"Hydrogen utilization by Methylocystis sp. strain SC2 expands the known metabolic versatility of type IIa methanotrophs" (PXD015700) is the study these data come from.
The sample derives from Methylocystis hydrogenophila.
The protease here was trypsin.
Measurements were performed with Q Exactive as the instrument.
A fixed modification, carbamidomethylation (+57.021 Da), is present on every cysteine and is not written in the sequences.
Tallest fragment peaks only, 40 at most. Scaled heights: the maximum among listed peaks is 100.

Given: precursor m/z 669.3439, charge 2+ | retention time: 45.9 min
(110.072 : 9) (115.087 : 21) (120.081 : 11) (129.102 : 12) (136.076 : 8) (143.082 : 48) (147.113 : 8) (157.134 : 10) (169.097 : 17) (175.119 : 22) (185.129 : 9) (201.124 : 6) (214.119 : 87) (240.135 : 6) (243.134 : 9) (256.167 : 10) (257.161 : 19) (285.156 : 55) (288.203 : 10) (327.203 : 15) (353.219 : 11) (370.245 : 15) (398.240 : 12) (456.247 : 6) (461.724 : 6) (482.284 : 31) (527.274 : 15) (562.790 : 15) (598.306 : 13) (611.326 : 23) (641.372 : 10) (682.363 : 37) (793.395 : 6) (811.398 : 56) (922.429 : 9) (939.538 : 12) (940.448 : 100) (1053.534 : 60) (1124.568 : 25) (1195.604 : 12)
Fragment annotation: none
Peptide candidates: unidentified
Measured neutral mass: 1336.673 Da